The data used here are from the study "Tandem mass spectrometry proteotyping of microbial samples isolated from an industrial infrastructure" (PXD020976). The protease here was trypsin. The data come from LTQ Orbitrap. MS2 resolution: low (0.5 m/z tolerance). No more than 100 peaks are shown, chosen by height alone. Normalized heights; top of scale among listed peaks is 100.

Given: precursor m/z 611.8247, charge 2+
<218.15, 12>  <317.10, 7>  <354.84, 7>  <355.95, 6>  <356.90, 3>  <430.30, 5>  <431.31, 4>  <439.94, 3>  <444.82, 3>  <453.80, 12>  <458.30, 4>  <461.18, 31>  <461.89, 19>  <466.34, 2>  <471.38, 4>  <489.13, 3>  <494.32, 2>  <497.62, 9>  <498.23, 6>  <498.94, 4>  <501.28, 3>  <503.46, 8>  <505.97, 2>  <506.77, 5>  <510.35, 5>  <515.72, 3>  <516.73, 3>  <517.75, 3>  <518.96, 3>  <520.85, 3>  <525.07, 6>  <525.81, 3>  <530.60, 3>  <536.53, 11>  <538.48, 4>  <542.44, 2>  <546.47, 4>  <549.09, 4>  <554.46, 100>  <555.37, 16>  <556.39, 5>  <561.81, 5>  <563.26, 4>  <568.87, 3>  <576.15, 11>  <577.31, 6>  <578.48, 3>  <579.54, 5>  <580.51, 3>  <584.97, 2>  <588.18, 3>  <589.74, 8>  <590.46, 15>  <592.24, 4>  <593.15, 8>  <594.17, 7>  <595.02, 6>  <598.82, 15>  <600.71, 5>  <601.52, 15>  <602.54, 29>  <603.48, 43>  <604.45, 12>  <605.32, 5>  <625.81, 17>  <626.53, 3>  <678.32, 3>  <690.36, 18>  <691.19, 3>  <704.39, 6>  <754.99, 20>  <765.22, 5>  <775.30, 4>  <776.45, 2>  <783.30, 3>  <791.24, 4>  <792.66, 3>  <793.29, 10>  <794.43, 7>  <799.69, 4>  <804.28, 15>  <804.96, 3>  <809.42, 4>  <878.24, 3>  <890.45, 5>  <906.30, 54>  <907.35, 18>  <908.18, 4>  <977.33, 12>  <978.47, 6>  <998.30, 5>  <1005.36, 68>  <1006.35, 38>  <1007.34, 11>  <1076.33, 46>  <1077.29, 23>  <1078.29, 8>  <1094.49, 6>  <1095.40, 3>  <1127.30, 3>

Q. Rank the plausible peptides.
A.
1) DADRYTALVAK (very high, 99%)

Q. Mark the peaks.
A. 218.15 = y2 +AK | 317.10 = y3 +V | 430.30 = y4 +L | 501.28 = y5 +A | 461.18 = y8 2+ +RYT | 554.46 = y10 2+ +AD | 793.29 = b7 | 906.30 = b8 +L | 453.80 = b8 2+ | 1005.36 = b9 +V | 1076.33 = b10 +A | 775.30 = b7-H2O | 977.33 = a9 | 776.45 = b7-H2O 13C | 907.35 = b8 13C | 1006.35 = b9 13C | 1077.29 = b10 13C

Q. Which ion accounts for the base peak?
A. At m/z 554.46: y10 2+, corresponding to the last 10 residues (ADRYTALVAK), charge 2+.

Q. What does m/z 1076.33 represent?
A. The ion b10 gives the peak at m/z 1076.33; it corresponds to the first 10 residues (DADRYTALVA), charge 1+.

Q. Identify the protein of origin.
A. Small ribosomal subunit protein uS15 (rpsO, B2U7R7, Ralstonia pickettii), residues 74 to 84.

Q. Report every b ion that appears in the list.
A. b7, b8, b9 and b10.